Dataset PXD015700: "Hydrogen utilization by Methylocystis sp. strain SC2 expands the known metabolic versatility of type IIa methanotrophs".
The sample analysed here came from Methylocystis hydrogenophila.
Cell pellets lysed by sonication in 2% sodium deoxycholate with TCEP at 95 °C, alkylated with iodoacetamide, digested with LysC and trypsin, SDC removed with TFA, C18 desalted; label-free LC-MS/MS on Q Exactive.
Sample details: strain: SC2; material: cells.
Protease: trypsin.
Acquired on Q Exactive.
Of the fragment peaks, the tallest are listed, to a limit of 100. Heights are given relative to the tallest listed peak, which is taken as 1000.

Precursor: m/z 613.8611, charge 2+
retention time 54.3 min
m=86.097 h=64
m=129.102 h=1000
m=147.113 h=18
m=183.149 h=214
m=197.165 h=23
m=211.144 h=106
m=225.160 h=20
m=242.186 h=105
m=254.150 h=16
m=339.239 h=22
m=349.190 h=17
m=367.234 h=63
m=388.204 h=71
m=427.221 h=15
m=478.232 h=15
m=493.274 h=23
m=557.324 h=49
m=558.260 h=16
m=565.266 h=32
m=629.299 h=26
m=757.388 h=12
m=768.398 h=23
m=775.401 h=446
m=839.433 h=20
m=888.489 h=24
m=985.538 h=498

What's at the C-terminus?
Lysine, symbol K.

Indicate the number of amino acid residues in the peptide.
Length: 11 residues.

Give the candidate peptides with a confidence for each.
IKPIPLSEMAK
Certainty: secure, 99%
Other contenders: nothing close

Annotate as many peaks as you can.
147.113 is y1, 349.190 is y3, 478.232 is y4, 565.266 is y5, 775.401 is y7, 388.204 is y7++, 888.489 is y8, 985.538 is y9, 493.274 is y9++, 557.324 is y10++, 242.186 is b2, 339.239 is b3, 129.102 is y1-H2O, 757.388 is y7-H2O, 225.160 is b2-NH3, 183.149 is int. PI-CO, 211.144 is int. PI, 427.221 is int. PLSE, 558.260 is int. PLSEM, 629.299 is int. PLSEMA, 86.097 is Imm-L/I

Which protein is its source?
Fructose-1,6-bisphosphate aldolase (F7D13_06815, A0ABX6EH90, Methylocystis rosea), residues 332 to 342 (shared; other genes: 1).